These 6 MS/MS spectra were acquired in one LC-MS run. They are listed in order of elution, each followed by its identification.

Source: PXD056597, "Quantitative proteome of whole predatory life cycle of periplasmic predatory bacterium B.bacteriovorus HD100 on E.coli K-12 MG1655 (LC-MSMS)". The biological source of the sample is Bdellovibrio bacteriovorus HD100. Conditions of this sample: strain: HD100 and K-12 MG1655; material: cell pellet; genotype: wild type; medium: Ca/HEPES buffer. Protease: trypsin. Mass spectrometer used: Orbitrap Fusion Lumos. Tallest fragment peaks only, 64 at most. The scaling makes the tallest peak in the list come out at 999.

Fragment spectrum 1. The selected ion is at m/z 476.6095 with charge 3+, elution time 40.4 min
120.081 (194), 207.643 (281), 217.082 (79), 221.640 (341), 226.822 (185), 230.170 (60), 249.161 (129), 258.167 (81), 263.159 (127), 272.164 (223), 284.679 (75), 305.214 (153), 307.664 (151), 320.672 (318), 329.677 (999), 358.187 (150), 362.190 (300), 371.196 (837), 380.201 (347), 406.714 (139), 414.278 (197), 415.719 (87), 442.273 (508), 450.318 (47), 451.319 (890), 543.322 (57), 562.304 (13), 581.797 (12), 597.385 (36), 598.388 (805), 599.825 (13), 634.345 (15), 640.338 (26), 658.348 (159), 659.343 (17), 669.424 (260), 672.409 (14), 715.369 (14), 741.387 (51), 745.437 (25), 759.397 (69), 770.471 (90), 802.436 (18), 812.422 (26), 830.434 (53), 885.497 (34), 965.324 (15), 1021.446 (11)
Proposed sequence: [+304.2071]-HTDTAFK[+304.2071] (confidence 99%)
PTMs: a TMTpro tag on the N-terminus and a TMTpro tag on K7
Formula: C52[13C]14H104N12[15N]4O18
Precursor mass error: +0.1 ppm
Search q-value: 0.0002
Protein: Bacterial bifunctional deaminase-reductase C-terminal domain-containing protein (Bd1356, Q6MNA4)
Precursor neutral mass: 1426.807 Da
Ions assigned:
imm F 120.081
int(TD) 217.082
b1^2+ 221.640
b2-H2O^2+ 263.159
b2^2+ 272.164
intact tag 305.214
b3-H2O^2+ 320.672
b3^2+ 329.677
b4-H2O^2+ 371.196
b4^2+ 380.201
b5-H2O^2+ 406.714
a1 414.278
b5^2+ 415.719
b1 442.273
y1 451.319
b2 543.322
y2 598.388
b3-H2O 640.338
b3 658.348
y3 669.424
b4-H2O 741.387
b4 759.397
y4 770.471
a5 802.436
b5-H2O 812.422
b5 830.434
y5 885.497

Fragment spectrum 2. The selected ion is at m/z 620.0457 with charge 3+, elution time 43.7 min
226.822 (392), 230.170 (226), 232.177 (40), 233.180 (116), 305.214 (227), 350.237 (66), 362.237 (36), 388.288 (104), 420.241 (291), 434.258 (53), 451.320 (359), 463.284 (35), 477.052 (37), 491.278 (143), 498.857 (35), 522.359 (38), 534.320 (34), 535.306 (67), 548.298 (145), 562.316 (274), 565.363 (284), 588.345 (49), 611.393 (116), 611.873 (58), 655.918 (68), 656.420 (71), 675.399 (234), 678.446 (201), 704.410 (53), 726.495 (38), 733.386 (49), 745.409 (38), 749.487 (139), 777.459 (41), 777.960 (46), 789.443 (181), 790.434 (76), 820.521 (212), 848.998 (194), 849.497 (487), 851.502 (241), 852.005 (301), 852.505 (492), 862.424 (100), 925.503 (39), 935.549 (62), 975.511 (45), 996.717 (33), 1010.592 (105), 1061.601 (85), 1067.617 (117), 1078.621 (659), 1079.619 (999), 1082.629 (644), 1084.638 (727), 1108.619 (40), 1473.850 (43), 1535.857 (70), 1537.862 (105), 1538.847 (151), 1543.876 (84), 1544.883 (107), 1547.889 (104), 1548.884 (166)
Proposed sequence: [+304.2071]-GADNAEIK[+304.2071]K[+304.2071] (confidence 90%)
PTMs: a TMTpro tag on the N-terminus, a TMTpro tag on K8 and a TMTpro tag on K9
Formula: C63[13C]21H143N15[15N]6O24
Precursor mass error: +0.6 ppm
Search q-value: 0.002
Protein: Adventurous gliding motility protein U (agmU, Q6MMZ1)
Precursor neutral mass: 1857.115 Da
Ions assigned:
intact tag 305.214
b1 362.237
y1 451.320
y3^2+ 498.857
b3 548.298
y6^2+ 655.918
y6^2+ iso1 656.420
b8^2+ 704.410
b5 733.386
b6 862.424
b7 975.511
y3 996.717

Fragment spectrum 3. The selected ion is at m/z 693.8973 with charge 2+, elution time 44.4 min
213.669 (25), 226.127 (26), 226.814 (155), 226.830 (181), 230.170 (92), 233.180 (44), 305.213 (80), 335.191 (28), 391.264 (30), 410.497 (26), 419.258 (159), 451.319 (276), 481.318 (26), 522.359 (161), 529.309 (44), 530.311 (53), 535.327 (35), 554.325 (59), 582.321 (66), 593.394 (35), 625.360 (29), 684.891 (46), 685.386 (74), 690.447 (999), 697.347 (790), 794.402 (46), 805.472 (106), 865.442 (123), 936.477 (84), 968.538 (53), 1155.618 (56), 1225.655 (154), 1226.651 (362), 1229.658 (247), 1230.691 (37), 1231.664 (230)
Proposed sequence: [+304.2071]-NYDPAAK[+304.2071] (confidence 99%)
PTMs: a TMTpro tag on the N-terminus and a TMTpro tag on K7
Formula: C50[13C]14H101N11[15N]4O18
Precursor mass error: +0.0 ppm
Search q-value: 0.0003
Protein: Serine acetyltransferase (cysE, Q6MIN7)
Precursor neutral mass: 1385.780 Da
Ions assigned:
intact tag 305.213
a1 391.264
b1 419.258
y1 451.319
y2 522.359
a2 554.325
b2 582.321
y3 593.394
prec-H2O^2+ 684.891
prec-NH3^2+ 685.386
y4 690.447
b3 697.347
b4 794.402
y5 805.472
b5 865.442
b6 936.477
y6 968.538

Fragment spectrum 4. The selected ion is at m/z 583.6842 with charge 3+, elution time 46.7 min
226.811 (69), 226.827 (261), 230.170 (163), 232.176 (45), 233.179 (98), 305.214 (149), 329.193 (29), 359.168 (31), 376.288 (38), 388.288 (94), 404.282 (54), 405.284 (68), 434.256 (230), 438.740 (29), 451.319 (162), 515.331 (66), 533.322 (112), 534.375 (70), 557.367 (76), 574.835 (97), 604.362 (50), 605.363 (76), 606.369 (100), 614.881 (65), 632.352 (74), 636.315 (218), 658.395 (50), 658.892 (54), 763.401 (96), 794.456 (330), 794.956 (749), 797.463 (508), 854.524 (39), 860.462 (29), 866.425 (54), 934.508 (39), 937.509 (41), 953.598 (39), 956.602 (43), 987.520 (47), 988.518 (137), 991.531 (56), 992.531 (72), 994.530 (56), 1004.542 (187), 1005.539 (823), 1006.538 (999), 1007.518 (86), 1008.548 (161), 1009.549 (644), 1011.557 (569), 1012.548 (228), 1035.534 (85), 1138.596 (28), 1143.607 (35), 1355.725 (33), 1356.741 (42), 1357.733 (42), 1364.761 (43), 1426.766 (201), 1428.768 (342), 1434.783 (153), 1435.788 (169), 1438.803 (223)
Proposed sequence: [+304.2071]-ESDVMK[+304.2071]K[+304.2071] (confidence 90%)
PTMs: a TMTpro tag on the N-terminus, a TMTpro tag on K6 and a TMTpro tag on K7
Formula: C58[13C]21H136N12[15N]6O22S
Precursor mass error: -0.9 ppm
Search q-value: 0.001
Protein: Mannose-1-phosphate guanyltransferase (Bd0153, Q6MRD5)
Precursor neutral mass: 1748.031 Da
Ions assigned:
intact tag 305.214
b1 434.256
y1 451.319
y4^2+ 557.367
y5-NH3^2+ 606.369
y5^2+ 614.881
b3 636.315
y6^2+ 658.395
y6^2+ iso1 658.892
b5 866.425

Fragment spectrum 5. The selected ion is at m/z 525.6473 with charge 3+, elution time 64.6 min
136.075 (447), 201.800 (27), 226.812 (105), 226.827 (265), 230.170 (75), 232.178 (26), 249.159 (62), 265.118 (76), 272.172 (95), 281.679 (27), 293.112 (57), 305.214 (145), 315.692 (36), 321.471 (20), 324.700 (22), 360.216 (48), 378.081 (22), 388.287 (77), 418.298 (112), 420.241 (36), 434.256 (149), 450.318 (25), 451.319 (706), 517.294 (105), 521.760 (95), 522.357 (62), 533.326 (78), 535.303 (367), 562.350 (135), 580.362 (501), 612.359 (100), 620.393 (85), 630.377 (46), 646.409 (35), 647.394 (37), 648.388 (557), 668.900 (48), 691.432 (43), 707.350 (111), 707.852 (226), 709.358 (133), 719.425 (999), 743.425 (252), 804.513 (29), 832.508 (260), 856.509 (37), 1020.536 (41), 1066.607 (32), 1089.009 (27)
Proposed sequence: [+304.2071]-ETIALYEK[+304.2071] (confidence 99%)
PTMs: a TMTpro tag on the N-terminus and a TMTpro tag on K8
Formula: C60[13C]14H121N11[15N]4O21
Precursor mass error: -0.8 ppm
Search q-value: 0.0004
Protein: Sensory/regulatory protein RpfC (Bd3430, Q6MHV5)
Precursor neutral mass: 1573.920 Da
Ions assigned:
imm Y 136.075
int(YE-CO) 265.118
y2-H2O^2+ 281.679
int(YE) 293.112
intact tag 305.214
y4-NH3^2+ 420.241
b1 434.256
y1 451.319
b2-H2O 517.294
b2 535.303
y2-H2O 562.350
y2 580.362
a3 620.393
b3-H2O 630.377
b3 648.388
a4 691.432
b4 719.425
y3 743.425
a5 804.513
b5 832.508
y4 856.509

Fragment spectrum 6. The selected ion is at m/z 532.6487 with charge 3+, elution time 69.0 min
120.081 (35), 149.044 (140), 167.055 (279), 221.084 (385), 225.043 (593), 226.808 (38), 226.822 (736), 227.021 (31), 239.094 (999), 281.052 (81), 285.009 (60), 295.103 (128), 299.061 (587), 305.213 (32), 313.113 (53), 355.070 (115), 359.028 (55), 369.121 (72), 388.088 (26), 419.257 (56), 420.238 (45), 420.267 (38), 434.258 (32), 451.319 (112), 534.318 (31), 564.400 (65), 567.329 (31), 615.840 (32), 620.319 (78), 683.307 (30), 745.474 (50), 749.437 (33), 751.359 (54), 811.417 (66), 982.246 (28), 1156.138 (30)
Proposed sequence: [+304.2071]-EADMAPILK[+304.2071] (confidence 90%)
PTMs: a TMTpro tag on the N-terminus and a TMTpro tag on K9
Formula: C59[13C]14H124N12[15N]4O20S
Precursor mass error: -0.4 ppm
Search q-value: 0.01
Protein: Putative iron ABC transporter (futA, Q6MNZ8)
Precursor neutral mass: 1594.924 Da
Ions assigned:
intact tag 305.213
b1 434.258
y1 451.319
y2 564.400
b3 620.319
b4 751.359